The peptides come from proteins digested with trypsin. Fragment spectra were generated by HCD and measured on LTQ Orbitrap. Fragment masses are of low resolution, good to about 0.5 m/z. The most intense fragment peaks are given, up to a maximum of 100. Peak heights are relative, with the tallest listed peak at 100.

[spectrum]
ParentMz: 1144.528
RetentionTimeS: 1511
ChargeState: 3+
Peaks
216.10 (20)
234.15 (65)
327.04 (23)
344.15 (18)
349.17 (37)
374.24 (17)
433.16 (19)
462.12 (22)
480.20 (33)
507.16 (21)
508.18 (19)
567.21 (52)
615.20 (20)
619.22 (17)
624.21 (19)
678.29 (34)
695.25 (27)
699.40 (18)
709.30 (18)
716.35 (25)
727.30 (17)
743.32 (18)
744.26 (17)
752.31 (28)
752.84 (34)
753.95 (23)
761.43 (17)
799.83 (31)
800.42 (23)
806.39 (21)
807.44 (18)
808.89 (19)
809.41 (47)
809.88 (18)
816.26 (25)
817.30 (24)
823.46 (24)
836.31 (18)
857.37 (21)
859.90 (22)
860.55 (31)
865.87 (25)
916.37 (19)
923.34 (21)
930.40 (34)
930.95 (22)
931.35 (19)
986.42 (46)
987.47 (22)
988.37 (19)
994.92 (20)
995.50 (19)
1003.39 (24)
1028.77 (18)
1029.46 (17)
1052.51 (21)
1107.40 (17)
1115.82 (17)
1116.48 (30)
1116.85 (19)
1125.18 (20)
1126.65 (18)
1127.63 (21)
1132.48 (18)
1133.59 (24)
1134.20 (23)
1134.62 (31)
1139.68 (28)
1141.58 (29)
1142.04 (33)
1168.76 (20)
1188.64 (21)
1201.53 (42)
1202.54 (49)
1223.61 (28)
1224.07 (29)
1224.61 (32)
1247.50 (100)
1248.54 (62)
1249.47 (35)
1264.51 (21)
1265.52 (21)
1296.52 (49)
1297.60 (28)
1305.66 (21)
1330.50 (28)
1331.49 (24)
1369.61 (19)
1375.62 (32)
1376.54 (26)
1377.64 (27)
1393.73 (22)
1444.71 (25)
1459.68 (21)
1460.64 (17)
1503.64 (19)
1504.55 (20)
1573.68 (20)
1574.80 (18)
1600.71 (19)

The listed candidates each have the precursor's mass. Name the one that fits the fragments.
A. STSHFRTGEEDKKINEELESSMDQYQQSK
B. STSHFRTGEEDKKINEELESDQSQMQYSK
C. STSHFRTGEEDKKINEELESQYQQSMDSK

Choose C, STSHFRTGEEDKKINEELESQYQQSMDSK.

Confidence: 0.99
Matched peaks:
216.10	y2-H2O
234.15	y2
349.17	y3
480.20	y4
567.21	y5
678.29	y6-NH3
695.25	y6
716.35	b6
752.84	b13²⁺
808.89	b14²⁺
823.46	y7
865.87	b15²⁺
930.40	b16²⁺
986.42	y8
987.47	y8 13C
994.92	b17²⁺
1003.39	b9
1029.46	y17²⁺
1116.48	b19²⁺
1132.48	b10
1201.53	y10
1224.07	b21²⁺
1247.50	b11
1248.54	b11 13C
1330.50	y11
1331.49	y11 13C
1369.61	b23²⁺
1375.62	b12
1376.54	b12 13C
1503.64	b13
1504.55	b13 13C